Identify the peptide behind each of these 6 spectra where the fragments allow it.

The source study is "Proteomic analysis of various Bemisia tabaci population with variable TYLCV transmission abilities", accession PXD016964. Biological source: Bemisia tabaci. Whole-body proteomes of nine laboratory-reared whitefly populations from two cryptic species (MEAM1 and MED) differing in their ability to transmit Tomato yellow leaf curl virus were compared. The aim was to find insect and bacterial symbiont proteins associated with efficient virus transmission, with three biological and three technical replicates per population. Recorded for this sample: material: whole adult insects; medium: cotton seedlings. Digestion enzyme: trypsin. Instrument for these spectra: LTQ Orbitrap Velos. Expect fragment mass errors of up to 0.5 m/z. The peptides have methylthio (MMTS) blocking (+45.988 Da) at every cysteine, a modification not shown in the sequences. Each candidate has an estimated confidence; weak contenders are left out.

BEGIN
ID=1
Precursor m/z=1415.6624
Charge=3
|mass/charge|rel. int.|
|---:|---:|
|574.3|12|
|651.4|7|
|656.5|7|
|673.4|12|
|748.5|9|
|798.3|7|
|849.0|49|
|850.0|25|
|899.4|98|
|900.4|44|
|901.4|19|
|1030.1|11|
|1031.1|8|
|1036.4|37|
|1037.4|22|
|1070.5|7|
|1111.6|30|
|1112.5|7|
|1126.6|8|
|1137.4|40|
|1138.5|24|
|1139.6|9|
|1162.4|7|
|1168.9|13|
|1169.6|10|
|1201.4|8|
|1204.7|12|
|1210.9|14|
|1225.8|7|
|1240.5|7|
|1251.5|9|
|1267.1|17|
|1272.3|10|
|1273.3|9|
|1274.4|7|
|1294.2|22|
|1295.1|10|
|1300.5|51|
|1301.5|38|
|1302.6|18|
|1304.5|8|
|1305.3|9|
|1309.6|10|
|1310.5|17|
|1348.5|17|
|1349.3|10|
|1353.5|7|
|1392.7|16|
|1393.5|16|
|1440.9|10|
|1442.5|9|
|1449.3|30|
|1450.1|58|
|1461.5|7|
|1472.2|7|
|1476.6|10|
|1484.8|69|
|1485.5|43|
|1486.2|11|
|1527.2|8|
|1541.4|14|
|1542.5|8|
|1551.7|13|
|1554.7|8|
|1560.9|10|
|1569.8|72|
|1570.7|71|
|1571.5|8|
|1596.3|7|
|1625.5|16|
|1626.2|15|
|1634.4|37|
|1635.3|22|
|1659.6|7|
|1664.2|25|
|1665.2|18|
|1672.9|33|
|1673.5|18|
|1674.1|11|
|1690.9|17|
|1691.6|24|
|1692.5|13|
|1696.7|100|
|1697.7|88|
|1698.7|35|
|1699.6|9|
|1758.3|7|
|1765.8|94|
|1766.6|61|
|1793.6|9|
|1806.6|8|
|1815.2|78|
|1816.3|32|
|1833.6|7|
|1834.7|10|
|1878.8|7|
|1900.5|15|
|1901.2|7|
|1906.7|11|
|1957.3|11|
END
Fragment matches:
* 574.3 = y5
* 673.4 = y6
* 899.4 = y8
* 1036.4 = y9
* 1137.4 = y10
* 1300.5 = y11
* 1696.7 = y15
* 849.0 = y15 2+
* 1030.1 = y18 2+
* 1111.6 = y19 2+
* 1168.9 = y20 2+
* 1294.2 = y22 2+
* 1449.3 = y26 2+
* 1484.8 = y27 2+
* 1541.4 = y28 2+
* 1569.8 = y29 2+
* 1634.4 = y30 2+
* 1690.9 = y31 2+
* 1765.8 = y32 2+
* 1815.2 = y33 2+
* 1267.1 = y35 3+
* 1348.5 = y37 3+
* 1162.4 = b11
* 1793.6 = b18
* 1906.7 = b19
* 1472.2 = b28 2+
* 1672.9 = b31 2+
* 1957.3 = b36 2+
* 1442.5 = b15-H2O
* 900.4 = y8 M+1
* 1037.4 = y9 M+1
* 1138.5 = y10 M+1
* 1301.5 = y11 M+1
* 1697.7 = y15 M+1
Candidate: AEDEGIVCLEGIAGGPVHIDYNCVPSVIYTHPEVGWVGR with an M+2 precursor
Match probability: 95%

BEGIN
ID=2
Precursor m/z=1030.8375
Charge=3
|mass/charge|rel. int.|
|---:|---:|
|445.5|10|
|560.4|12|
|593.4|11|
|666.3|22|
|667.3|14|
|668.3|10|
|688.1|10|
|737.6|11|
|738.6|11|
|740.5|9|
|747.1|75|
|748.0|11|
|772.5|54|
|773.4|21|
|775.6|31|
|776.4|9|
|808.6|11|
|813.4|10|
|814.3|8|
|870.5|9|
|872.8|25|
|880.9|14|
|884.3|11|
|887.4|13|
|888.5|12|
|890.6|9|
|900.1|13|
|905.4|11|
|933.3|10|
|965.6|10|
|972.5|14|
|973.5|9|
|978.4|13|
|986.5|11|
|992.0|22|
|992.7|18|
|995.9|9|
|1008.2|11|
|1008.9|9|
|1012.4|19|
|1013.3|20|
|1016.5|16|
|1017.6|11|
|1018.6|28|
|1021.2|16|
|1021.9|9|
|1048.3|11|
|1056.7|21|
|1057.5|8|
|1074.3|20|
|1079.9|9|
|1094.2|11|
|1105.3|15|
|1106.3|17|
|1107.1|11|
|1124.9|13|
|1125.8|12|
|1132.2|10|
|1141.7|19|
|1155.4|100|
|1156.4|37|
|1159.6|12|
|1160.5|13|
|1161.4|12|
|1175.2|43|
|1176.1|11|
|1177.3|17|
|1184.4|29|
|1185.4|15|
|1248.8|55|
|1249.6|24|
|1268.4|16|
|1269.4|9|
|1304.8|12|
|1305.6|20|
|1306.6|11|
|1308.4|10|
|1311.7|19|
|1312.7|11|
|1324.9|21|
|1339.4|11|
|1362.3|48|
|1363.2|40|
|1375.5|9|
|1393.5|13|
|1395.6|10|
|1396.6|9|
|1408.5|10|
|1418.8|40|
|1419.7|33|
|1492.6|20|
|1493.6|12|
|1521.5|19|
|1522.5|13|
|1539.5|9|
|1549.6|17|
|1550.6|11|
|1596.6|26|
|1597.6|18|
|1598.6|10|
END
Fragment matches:
* 560.4 = y5
* 772.5 = y7
* 972.5 = y9
* 1184.4 = y11
* 1395.6 = y13
* 1492.6 = y14
* 747.1 = y14 2+
* 1549.6 = y15
* 775.6 = y15 2+
* 1175.2 = y22 2+
* 1248.8 = y23 2+
* 1362.3 = y25 2+
* 1418.8 = y26 2+
* 1105.3 = b9
* 1268.4 = b10
* 1339.4 = b11
* 1539.5 = b13
* 1596.6 = b14
* 1408.5 = b12-H2O
* 1521.5 = b13-H2O
* 773.4 = y7 M+1
* 973.5 = y9 M+1
* 1185.4 = y11 M+1
* 1269.4 = b10 M+1
* 1396.6 = y13 M+1
* 1493.6 = y14 M+1
* 1522.5 = b13-H2O M+1
* 1550.6 = y15 M+1
* 1597.6 = b14 M+1
Candidate: DHLNLFSDYYASLGPPNPDTVPDDGKLK with an M+2 precursor
Match probability: 90%
Next best: DHLNLFSDYYASLGPPN[Deamidated]PDTVPDDGKLK with an M+1 precursor, 10%

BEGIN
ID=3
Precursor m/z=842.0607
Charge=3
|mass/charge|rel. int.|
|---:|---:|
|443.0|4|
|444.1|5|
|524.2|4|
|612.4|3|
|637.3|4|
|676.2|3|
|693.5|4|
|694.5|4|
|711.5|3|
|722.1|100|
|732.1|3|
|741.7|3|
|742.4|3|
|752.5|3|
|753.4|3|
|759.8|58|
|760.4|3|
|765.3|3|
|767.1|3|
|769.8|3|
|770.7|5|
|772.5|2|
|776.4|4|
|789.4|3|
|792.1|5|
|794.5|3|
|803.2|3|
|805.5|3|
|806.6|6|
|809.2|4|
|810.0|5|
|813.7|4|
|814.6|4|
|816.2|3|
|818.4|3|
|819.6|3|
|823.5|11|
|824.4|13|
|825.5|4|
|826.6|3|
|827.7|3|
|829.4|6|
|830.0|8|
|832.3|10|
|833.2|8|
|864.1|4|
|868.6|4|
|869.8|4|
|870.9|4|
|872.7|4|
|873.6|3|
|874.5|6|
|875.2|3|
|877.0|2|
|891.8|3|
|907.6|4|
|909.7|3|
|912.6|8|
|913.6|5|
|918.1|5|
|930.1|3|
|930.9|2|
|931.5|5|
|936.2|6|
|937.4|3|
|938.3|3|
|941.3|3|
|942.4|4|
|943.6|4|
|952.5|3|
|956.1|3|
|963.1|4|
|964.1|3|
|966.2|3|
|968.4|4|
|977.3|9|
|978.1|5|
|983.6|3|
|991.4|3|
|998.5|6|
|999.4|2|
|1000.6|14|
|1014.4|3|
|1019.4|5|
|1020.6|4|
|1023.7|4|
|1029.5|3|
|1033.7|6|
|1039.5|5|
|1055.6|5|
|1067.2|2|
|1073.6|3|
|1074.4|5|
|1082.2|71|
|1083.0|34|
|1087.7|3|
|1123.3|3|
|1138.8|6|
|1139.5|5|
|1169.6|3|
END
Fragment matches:
* 912.6 = y7
* 983.6 = y8
* 823.5 = b7
* 1000.6 = b17 2+
* 913.6 = y7 M+1
Candidate: VSYTEDQLAEFQEAFQLFDSR with an M+1 precursor
Match probability: 70%

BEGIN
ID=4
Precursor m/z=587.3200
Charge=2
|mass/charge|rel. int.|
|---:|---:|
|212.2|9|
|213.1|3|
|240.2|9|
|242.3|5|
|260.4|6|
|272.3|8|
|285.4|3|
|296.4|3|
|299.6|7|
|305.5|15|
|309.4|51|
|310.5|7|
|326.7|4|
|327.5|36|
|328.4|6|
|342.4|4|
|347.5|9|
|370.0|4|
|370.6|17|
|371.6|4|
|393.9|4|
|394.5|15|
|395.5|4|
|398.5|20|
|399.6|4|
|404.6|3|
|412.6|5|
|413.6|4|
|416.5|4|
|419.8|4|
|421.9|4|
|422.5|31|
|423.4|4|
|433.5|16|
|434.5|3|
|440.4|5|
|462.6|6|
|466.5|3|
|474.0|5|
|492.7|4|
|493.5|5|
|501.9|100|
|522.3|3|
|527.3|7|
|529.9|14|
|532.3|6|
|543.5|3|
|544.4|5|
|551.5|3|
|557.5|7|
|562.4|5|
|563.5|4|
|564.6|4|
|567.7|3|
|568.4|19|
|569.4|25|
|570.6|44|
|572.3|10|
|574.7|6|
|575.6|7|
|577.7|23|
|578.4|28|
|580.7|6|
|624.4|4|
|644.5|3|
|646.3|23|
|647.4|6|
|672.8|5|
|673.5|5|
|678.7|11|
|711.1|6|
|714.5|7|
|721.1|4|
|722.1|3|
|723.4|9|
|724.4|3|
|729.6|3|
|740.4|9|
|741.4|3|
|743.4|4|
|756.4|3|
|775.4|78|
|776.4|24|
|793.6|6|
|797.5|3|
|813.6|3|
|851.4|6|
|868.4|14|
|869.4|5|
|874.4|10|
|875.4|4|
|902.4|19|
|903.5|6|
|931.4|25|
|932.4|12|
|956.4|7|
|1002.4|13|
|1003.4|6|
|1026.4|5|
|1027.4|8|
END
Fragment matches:
* 532.3 = y5
* 646.3 = y6
* 775.4 = y7
* 874.4 = y8
* 931.4 = y9
* 1002.4 = y10
* 501.9 = y10 2+
* 527.3 = b6
* 740.4 = b8
* 868.4 = b9
* 723.4 = b8-NH3
* 851.4 = b9-NH3
* 577.7 = p-H2O 2+
* 647.4 = y6 M+1
* 724.4 = b8-NH3 M+1
* 741.4 = b8 M+1
* 776.4 = y7 M+1
* 869.4 = b9 M+1
* 875.4 = y8 M+1
* 932.4 = y9 M+1
* 1003.4 = y10 M+1
Candidate: GIAGVENVQSAK with an M+1 precursor
Match probability: 99%

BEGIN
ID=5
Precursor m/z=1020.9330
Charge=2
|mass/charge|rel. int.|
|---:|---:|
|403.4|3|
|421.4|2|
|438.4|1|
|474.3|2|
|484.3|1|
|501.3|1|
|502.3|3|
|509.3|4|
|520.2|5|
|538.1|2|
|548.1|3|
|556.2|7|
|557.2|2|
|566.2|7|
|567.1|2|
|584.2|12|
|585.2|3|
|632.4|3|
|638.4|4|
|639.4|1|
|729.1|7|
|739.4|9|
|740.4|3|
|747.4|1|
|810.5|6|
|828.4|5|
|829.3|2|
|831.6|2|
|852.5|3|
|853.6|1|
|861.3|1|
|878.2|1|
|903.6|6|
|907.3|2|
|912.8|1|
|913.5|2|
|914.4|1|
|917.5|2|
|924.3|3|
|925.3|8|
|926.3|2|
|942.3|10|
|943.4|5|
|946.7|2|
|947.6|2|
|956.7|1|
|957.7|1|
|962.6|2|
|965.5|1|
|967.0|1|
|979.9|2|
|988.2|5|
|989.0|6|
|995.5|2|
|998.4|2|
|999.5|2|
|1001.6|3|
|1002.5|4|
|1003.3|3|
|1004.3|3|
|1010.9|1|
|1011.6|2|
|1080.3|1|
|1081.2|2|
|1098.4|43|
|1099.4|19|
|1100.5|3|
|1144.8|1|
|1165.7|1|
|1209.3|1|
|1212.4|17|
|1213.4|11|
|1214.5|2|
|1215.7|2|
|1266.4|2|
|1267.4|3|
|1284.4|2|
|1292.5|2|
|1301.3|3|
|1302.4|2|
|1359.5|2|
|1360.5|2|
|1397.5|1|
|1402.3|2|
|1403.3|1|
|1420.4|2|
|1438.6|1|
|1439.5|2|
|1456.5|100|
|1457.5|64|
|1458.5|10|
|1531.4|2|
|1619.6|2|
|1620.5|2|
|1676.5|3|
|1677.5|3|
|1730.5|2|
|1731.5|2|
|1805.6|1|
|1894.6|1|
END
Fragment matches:
* 509.3 = y4
* 638.4 = y5
* 739.4 = y6
* 852.5 = y7
* 1001.6 = y8
* 1098.4 = y9
* 1212.4 = y10
* 1456.5 = y12
* 729.1 = y12 2+
* 1619.6 = y13
* 903.6 = y15 2+
* 584.2 = b5
* 828.4 = b7
* 942.3 = b8
* 1301.3 = b11
* 1531.4 = b13
* 566.2 = b5-H2O
* 924.3 = b8-H2O
* 925.3 = b8-NH3
* 1284.4 = b11-NH3
* 556.2 = a5
* 567.1 = b5-H2O M+1
* 585.2 = b5 M+1
* 639.4 = y5 M+1
* 740.4 = y6 M+1
* 829.3 = b7 M+1
* 853.6 = y7 M+1
* 926.3 = b8-NH3 M+1
* 943.4 = b8 M+1
* 1099.4 = y9 M+1
* 1213.4 = y10 M+1
* 1302.4 = b11 M+1
* 1457.5 = y12 M+1
* 1620.5 = y13 M+1
Candidate: SM[Oxidation]EGYPFNPCLTEAQYK with an M+1 precursor
Match probability: 99%

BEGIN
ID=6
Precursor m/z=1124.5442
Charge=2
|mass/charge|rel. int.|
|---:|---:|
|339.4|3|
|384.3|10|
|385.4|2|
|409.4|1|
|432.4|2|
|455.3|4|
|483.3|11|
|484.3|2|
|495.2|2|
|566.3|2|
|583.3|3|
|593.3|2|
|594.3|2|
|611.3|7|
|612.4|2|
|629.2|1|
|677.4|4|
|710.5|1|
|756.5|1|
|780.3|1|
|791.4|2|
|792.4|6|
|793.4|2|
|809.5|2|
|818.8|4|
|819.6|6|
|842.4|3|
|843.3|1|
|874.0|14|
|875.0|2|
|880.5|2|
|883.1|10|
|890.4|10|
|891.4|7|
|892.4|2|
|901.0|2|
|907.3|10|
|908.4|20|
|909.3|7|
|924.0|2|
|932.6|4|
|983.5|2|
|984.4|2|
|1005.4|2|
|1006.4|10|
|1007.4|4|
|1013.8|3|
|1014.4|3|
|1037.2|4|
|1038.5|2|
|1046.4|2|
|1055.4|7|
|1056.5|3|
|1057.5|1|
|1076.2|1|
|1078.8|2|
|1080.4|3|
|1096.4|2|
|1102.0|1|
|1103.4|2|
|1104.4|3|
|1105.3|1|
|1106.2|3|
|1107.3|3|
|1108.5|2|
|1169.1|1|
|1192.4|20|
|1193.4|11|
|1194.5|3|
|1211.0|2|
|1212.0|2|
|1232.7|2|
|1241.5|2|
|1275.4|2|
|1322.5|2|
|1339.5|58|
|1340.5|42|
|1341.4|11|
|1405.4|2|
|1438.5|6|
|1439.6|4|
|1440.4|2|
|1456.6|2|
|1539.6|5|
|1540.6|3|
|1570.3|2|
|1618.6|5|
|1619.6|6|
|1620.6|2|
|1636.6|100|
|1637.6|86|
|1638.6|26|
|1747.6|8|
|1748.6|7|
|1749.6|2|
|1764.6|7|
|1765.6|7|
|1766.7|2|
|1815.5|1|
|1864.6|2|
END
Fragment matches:
* 677.4 = y6
* 907.3 = y8
* 1006.4 = y9
* 1192.4 = y11
* 1339.5 = y12
* 1539.6 = y14
* 1636.6 = y15
* 818.8 = y15 2+
* 883.1 = y16 2+
* 932.6 = y17 2+
* 1013.8 = y18 2+
* 384.3 = b3
* 483.3 = b4
* 611.3 = b5
* 908.4 = b8
* 1055.4 = b9
* 1241.5 = b11
* 1103.4 = y10-H2O
* 1104.4 = y10-NH3
* 1618.6 = y15-H2O
* 1747.6 = y16-NH3
* 874.0 = y16-H2O 2+
* 594.3 = b5-NH3
* 890.4 = b8-H2O
* 1037.2 = b9-H2O
* 1038.5 = b9-NH3
* 455.3 = a4
* 583.3 = a5
* 880.5 = a8
* 385.4 = b3 M+1
* 484.3 = b4 M+1
* 612.4 = b5 M+1
* 909.3 = b8 M+1
* 1007.4 = y9 M+1
* 1056.5 = b9 M+1
* 1105.3 = y10-NH3 M+1
* 1193.4 = y11 M+1
* 1540.6 = y14 M+1
* 1637.6 = y15 M+1
* 1748.6 = y16-NH3 M+1
Candidate: GYYVQPTVFADVDDNMTIAK with an M+1 precursor
Match probability: 99%